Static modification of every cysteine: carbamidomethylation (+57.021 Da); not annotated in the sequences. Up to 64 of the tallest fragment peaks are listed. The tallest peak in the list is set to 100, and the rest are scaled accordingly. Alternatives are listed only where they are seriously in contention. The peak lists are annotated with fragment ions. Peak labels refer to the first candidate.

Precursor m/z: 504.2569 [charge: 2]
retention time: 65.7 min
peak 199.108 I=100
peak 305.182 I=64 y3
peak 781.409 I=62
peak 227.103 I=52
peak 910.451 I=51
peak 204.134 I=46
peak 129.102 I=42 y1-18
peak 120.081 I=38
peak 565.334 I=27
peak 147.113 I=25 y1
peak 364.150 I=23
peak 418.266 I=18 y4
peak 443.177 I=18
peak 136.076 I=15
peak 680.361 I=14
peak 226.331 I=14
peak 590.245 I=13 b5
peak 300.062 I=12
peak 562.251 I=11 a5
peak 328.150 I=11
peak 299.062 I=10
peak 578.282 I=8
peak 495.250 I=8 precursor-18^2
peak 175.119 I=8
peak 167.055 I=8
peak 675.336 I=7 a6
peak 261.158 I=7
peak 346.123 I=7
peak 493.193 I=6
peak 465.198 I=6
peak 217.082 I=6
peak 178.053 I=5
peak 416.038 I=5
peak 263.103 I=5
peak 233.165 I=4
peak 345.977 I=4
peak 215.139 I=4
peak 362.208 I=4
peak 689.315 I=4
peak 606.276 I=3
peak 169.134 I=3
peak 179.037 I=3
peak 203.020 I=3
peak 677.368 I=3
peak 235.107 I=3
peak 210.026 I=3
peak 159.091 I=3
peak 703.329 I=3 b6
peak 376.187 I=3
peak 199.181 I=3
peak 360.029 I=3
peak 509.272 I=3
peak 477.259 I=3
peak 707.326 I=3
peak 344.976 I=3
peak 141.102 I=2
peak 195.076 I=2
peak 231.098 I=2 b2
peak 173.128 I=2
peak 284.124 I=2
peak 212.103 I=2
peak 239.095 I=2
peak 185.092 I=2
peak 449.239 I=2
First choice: ETLMDLGTK
ID confidence: very likely
Also possible: -
Mods: none | Formula: C42H74N10O16S | Explained intensity: 23% | Bonds covered: 4 of 8 | Taxon: Rattus norvegicus | Measured neutral mass: 1006.499 Da | Order not fixed by the main ion series: E1-T2, L3-D5, G7-T8

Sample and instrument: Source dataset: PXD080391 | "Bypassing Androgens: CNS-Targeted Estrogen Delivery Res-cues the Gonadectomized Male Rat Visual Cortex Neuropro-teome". The sample comes from Rattus norvegicus. The sample: strain: Brown Norway; material: visual cortex. Enzyme used for proteolysis: trypsin. Run on Orbitrap Exploris 480.